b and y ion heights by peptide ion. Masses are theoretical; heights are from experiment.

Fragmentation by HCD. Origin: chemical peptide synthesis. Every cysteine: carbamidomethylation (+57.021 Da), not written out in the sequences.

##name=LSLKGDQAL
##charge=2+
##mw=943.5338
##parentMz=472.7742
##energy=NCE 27
Peak m/z,I(rel),assignment
132.1019,1.000,y1
201.1234,0.380,b2
203.1390,0.340,y2
371.7083,0.350,b7++
407.2269,0.050,b8++
442.3024,0.030,b4
499.3239,0.040,b5
614.3508,0.190,b6
631.3409,0.180,y6
742.4094,0.930,b7
744.4250,0.480,y7
813.4465,0.760,b8
831.4570,0.550,y8

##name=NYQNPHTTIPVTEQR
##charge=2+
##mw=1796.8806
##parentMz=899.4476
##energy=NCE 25
Peak m/z,I(rel),assignment
175.1190,0.040,y1
278.1135,0.050,b2
303.1775,0.130,y2
406.1721,0.200,b3
520.2150,0.280,b4
533.2678,0.070,y4
591.3173,0.180,y10++
639.8437,0.320,y11++
696.8651,0.210,y12++
729.3890,1.000,y6
754.3267,0.140,b6
760.8944,0.150,y13++
842.4730,0.190,y7
855.3744,0.140,b7
943.5208,0.250,y8
956.4221,0.060,b8
1044.5684,0.280,y9
1069.5061,0.450,b9
1181.6273,0.130,y10
1278.6801,0.810,y11
1392.7230,0.190,y12
1495.7175,0.070,b13

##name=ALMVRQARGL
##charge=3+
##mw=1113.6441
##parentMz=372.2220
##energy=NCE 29
Peak m/z,I(rel),assignment
132.1019,0.040,y1
185.1284,0.040,b2
350.7143,0.020,y6++
400.2485,0.120,y7++
465.7687,1.000,y8++
522.3108,0.280,y9++
544.3202,0.030,y5